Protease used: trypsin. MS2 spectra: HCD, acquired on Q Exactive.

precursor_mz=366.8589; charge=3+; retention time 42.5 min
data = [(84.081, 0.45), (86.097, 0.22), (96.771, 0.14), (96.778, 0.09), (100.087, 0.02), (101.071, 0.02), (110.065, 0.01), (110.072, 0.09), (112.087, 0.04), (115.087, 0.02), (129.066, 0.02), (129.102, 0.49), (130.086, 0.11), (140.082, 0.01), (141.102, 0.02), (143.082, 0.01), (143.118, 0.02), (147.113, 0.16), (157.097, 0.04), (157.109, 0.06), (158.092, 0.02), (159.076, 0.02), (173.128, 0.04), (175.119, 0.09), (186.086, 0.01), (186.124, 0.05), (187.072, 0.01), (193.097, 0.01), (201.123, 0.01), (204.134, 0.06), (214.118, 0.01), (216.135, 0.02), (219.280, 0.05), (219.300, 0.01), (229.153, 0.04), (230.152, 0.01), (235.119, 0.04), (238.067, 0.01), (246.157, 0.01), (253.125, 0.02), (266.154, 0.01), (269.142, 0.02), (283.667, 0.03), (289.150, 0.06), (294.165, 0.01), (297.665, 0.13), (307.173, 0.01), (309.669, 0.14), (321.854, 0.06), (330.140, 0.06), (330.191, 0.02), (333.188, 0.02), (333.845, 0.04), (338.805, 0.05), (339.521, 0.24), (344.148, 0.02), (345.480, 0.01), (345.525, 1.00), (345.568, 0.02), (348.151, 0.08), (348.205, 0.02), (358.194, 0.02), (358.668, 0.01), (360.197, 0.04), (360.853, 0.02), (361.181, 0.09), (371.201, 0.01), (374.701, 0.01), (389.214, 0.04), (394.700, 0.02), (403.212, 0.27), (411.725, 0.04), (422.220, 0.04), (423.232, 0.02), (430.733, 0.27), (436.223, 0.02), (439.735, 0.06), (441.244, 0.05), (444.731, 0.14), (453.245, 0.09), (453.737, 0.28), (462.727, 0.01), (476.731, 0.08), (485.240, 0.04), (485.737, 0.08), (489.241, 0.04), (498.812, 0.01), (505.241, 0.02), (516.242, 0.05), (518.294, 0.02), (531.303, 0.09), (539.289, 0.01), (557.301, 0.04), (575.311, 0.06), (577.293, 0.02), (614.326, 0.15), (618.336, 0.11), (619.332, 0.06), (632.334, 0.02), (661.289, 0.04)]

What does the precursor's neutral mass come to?
Neutral mass: 1097.555 Da; formula: (m/z − 1.00728) × 3.

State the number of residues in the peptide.
Peptide length = 10 residues.

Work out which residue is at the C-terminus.
Lysine, symbol K.

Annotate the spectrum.
y1 (147.11) | y5 (505.24) | y5^2 (253.13) | b2 (294.17) | b5^2 (297.67) | b7^2 (374.70) | b8^2 (403.21) | b9^2 (476.73) | y1-H2O (129.10) | y1-NH3 (130.09) | y2-CH4SO (230.15) | y5-CH4SO (441.24) | y9-H2O^2 (462.73) | b5-NH3 (577.29) | b5-NH3^2 (289.15) | b8-NH3^2 (394.70) | parent-CH4SO^3 (345.53) | parent-H2O^3 (360.85) | parent-NH3^3 (361.18) | immonium K-NH3 (84.08) | immonium H (110.07) | immonium R-NH3 (112.09)

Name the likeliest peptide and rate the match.
  RHSGRPGGM[Oxidation]K: 95%

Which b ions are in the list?
b2, b5, b7, b8 and b9.

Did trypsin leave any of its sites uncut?
1 left uncut: after R1.

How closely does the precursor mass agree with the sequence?
Taking 366.8577 as the calculated m/z, the error equals +3.3 ppm.

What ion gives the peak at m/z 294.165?
The ion b2 accounts for m/z 294.165: the first 2 residues (RH), charge 1+.